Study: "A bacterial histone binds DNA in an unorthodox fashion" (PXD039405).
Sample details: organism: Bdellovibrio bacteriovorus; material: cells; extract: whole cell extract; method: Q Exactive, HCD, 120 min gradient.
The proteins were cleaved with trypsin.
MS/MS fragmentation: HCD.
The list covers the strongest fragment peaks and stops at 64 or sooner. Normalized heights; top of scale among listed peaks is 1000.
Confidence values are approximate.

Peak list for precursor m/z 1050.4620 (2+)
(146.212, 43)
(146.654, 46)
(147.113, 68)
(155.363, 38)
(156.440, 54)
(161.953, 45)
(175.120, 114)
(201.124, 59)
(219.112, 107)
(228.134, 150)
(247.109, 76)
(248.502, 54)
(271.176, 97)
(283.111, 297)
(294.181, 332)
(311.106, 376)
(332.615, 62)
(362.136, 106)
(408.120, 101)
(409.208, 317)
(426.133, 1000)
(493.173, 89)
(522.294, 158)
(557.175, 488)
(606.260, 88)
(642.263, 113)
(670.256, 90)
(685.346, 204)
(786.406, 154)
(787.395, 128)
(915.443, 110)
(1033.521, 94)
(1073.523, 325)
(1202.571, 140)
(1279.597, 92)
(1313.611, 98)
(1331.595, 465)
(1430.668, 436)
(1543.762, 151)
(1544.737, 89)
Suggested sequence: M(+15.99)YDMIVEEGTETYLDFK (0.50) or M(+15.99)YDMIVEEGTETYIDFK (0.50)
I/L variants: identical fragment masses.
Peak assignments, taking the likeliest candidate: y1 = 147.113; b2-CH4SO = 247.109; a2 = 283.111; y2 = 294.181; b2 = 311.106; b3-CH4SO = 362.136; b3-H2O = 408.120; y3 = 409.208; b3 = 426.133; b4-CH4SO = 493.173; y4 = 522.294; b4 = 557.175; b5-CH4SO = 606.260; a5 = 642.263; b5 = 670.256; y5 = 685.346; y6 = 786.406; y7 = 915.443; y9 = 1073.523; y10 = 1202.571; y11 = 1331.595; y12 = 1430.668; y13 = 1543.762